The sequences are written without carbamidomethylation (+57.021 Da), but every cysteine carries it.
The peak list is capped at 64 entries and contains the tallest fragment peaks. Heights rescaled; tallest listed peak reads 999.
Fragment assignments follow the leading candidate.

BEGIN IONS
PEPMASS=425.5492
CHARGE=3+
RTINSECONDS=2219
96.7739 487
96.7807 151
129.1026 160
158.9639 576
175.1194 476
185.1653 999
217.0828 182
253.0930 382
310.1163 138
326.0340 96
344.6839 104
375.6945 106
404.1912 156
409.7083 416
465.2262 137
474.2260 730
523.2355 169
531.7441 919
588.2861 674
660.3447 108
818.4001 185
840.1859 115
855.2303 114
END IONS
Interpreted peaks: 175.1194 = y1 | 185.1653 = a2 | 404.1912 = y3 | 409.7083 = y7^2 | 465.2262 = y8-H2O^2 | 474.2260 = y8^2 | 523.2355 = y9-NH3^2 | 531.7441 = y9^2 | 588.2861 = y10^2 | 660.3447 = y5 | 818.4001 = y7
Peptide call: VLDEGTQKNDR
P(correct): 0.99
Could also be: none close
PTMs: none | Chemical formula: C51H87N17O21 | Theoretical neutral mass: 1273.6262 Da | Explained intensity: 66% | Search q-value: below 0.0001 | Protein: Thymidylate synthase (thyA, P0A886) | Protein positions: 11-21 | Precursor neutral mass: 1273.626 Da | Order not shown by the fragments: G5-T6, Q7-K8, N9-D10

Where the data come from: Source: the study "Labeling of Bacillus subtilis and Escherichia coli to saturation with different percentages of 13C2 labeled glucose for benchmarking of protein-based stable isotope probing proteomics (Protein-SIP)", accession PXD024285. The study's record names Escherichia coli and Bacillus subtilis subsp. subtilis 6051-HGW. Experimental condition: strain: K12; material: cells; medium: M9 minimal medium with glucose; treatment: glucose-2-13C labeling; dose: 0% 13C2 glucose (natural abundance). The protease used was trypsin. Mass spectrometer Q Exactive Plus, fragmentation HCD.